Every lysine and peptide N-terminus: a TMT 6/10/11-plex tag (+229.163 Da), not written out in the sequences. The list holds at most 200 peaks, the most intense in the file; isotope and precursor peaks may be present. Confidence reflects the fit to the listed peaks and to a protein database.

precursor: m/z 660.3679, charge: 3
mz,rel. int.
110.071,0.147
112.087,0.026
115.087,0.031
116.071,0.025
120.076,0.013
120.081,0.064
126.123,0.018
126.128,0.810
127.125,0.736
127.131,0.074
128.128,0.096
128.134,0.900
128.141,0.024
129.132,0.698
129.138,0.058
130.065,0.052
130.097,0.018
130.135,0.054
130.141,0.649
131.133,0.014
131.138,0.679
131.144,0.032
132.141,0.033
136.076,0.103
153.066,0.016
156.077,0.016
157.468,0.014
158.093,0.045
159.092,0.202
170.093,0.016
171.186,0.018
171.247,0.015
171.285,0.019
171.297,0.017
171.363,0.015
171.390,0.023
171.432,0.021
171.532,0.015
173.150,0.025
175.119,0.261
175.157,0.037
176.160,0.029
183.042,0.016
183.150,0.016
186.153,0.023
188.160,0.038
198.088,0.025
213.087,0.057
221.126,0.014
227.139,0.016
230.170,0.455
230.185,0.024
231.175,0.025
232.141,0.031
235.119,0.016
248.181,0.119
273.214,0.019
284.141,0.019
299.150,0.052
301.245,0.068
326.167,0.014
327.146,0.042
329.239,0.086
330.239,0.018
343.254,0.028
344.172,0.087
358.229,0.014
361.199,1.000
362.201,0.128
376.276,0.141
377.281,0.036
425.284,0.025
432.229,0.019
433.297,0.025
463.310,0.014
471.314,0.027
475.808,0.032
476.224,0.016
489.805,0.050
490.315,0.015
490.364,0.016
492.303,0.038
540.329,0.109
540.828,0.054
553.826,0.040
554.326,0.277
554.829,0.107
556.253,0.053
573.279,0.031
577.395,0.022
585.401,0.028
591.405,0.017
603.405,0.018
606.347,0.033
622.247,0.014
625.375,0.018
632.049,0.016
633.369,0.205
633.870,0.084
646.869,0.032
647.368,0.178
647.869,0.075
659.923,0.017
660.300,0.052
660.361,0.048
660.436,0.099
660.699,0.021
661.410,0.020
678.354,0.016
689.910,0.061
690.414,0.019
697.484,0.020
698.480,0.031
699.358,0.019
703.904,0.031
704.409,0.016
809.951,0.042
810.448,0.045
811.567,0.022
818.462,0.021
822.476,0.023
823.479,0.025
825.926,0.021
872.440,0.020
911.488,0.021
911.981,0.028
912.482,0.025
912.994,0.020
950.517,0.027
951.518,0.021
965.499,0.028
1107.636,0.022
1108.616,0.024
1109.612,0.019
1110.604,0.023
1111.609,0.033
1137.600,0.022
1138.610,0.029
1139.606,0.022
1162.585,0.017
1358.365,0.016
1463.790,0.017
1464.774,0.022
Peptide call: VYKEEWIPDWR
Certainty: 99%
PTMs: only the fixed ones | Precursor error: +5.1 ppm | Backbone bonds with an ion: 10 of 10 | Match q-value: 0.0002 | Organism: Homo sapiens | Neutral mass: 1978.082 Da
Explained peaks: y(1) = 175.12, y(2) = 361.20, y(3) = 476.22, y(4) = 573.28, y(6) = 872.44, y(10)(2+) = 825.93, b(1) = 329.24, b(2) = 492.30, b(3)(2+) = 425.28, b(4)(2+) = 489.81, b(5) = 1107.64, b(5)(2+) = 554.33, b(6)(2+) = 647.37, b(7)(2+) = 703.90, b(9)(2+) = 809.95, y(1)-17 = 158.09, y(2)-17 = 344.17, y(4)-17 = 556.25, a(1) = 301.25, precursor(3+) = 660.36, int. PD = 213.09, imm R-17 = 112.09, imm Y = 136.08, imm W = 159.09, intact tag = 230.17, reporter ion = 126.12, reporter ion = 126.13, reporter ion = 127.13, reporter ion = 127.13, reporter ion = 128.13, reporter ion = 128.13, reporter ion = 128.14, reporter ion = 129.13, reporter ion = 129.14, reporter ion = 130.14, reporter ion = 130.14, reporter ion = 131.13, reporter ion = 131.14, reporter ion = 131.14, reporter ion isotope = 132.14, intact tag isotope = 231.18, b(1) isotope = 330.24, y(2) isotope = 362.20, b(5)(2+) isotope = 554.83, b(6)(2+) isotope = 647.87, precursor(3+) isotope = 660.70, b(7)(2+) isotope = 704.41, b(9)(2+) isotope = 810.45

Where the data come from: The sample is from Homo sapiens. Recorded for this sample: strain: HUDEP2; material: cells; mixed conditions: wild type and HBB knockout. Proteins were proteolysed with trypsin. The peptide ions were fragmented by HCD; the mass spectrometer was LTQ Orbitrap.